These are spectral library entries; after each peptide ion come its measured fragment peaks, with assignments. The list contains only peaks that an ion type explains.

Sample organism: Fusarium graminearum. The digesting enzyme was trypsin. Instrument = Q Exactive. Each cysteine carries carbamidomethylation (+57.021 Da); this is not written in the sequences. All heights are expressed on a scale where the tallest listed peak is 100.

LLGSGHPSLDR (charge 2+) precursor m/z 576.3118
86.097  100 imm. L/I;
110.072  12 imm. H;
167.094  3 int(GH-CO);
175.119  21 y1;
195.088  3 int(GH);
199.181  68 a2;
227.176  14 b2;
282.121  2 int(SGH);
284.198  2 b3;
339.142  7 int(GSGH);
362.691  5 y6 2+;
391.201  3 y7 2+;
434.718  4 y8 2+;
463.229  18 y9 2+;
490.263  4 y4;
519.772  18 y10 2+;
537.318  8 a6;
565.311  6 b6;
570.289  3 y5-NH3;
587.316  55 y5;
724.377  5 y6;
731.383  6 b8-H2O;
781.398  6 y7;
868.436  5 y8;
907.440  3 y9-H2O;
908.427  2 y9-NH3;
925.451  41 y9;
1038.537  4 y10
Conf.: 99%

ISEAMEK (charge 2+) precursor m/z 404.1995
84.045  2 imm. E-H2O;
84.082  4 imm. K-NH3;
86.097  100 imm. L/I;
102.056  3 imm. E;
104.054  4 imm. M;
129.103  6 y1-H2O;
130.087  3 y1-NH3;
147.113  6 y1;
173.129  9 a2;
175.091  1 int(AM-CO);
189.087  1 int(SE-CO);
201.087  2 int(EA);
201.124  4 b2;
203.085  1 int(AM);
217.083  5 int(SE);
258.145  6 y2-H2O;
261.091  2 int(ME);
276.156  7 y2;
288.120  10 int(SEA);
314.119  1 int(EAM-H2O);
332.129  2 int(EAM);
407.197  5 y3;
419.160  2 int(SEAM);
478.234  7 y4;
607.276  3 y5;
694.309  10 y6
Conf.: 99%

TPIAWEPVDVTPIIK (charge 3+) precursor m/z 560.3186
129.102  6 y1-H2O;
130.087  4 y1-NH3;
147.114  9 y1;
159.092  6 imm. W;
169.134  23 int(PV-CO);
171.113  7 a2;
181.098  4 b2-H2O;
183.150  29 int(PI-CO);
187.108  14 int(VD-CO);
197.129  6 int(PV);
199.108  7 b2;
201.125  5 int(VT);
211.145  28 int(PI);
215.103  7 int(VD);
227.104  3 int(EP);
242.187  4 y2-H2O;
258.124  8 int(AW);
260.198  29 y2;
282.182  12 int(PIA);
294.182  6 b3-H2O;
298.140  3 int(DVT-H2O);
312.156  17 int(PVD);
312.193  22 b3;
316.151  5 int(DVT);
324.227  10 int(PII);
365.220  7 b4-H2O;
383.230  31 b4;
387.165  4 int(AWE);
425.278  3 int(TPII);
468.259  8 int(PIAW);
470.335  68 y4;
491.303  4 y9 2+;
512.272  6 int(PVDVT);
541.315  8 a5;
551.296  14 b5-H2O;
553.372  5 y5-H2O;
569.308  27 b5;
571.384  30 y5;
597.303  8 int(PIAWE);
670.355  8 a6;
670.453  17 y6;
680.342  26 b6-H2O;
698.353  93 b6;
785.478  100 y7;
795.410  3 b7;
884.546  12 y8;
981.607  6 y9;
1009.508  5 b9;
1010.507  5 b9 isotope
Conf.: 99%

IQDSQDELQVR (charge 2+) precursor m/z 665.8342
101.072  5 imm. Q;
158.093  2 y1-NH3;
175.119  21 y1;
198.088  2 int(SQ-H2O);
214.155  4 a2;
215.139  4 int(EL-CO);
216.099  3 int(SQ);
225.124  14 b2-NH3;
242.150  28 b2;
243.135  3 int(EL);
244.093  13 int(QD);
274.188  8 y2;
313.114  4 int(QDS-H2O);
331.125  4 int(QDS);
340.151  3 b3-NH3;
357.179  9 b3;
402.248  12 y3;
444.211  3 b4;
515.331  19 y4;
600.289  19 y10-H2O 2+;
626.364  2 y5-H2O;
644.373  24 y5;
759.402  28 y6;
869.449  4 y7-H2O;
870.433  6 y7-NH3;
887.465  10 y7;
974.495  41 y8;
1071.511  4 y9-H2O;
1089.521  100 y9;
1200.557  16 y10-NH3;
1217.580  9 y10
Conf.: 99%

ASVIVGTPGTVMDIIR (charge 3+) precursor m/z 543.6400
131.082  9 a2;
155.082  11 int(PG);
159.077  13 b2;
173.129  5 int(TV-CO);
175.120  22 y1;
183.114  5 int(TV-H2O);
185.165  25 int(VI-CO);
201.124  5 int(TV);
213.160  19 int(VI);
238.119  15 int(GTP-H2O);
240.135  55 b3-H2O;
256.130  12 int(GTP);
258.145  22 b3;
270.182  4 int(IVG);
271.178  6 y2-NH3;
288.203  8 y2;
343.236  9 a4;
353.220  4 b4-H2O;
360.159  5 int(MDI);
371.230  22 b4;
401.288  37 y3;
415.235  4 y7-H2O 2+;
443.746  5 y8-H2O 2+;
492.272  36 y9-H2O 2+;
501.278  26 y9 2+;
516.316  43 y4;
571.305  4 y11-H2O 2+;
647.357  100 y5;
746.425  34 y6;
847.475  21 y7;
886.487  10 y8-H2O;
904.496  37 y8;
983.536  28 y9-H2O;
1001.548  36 y9;
1141.604  6 y11-H2O;
1159.622  9 y11
Conf.: 99%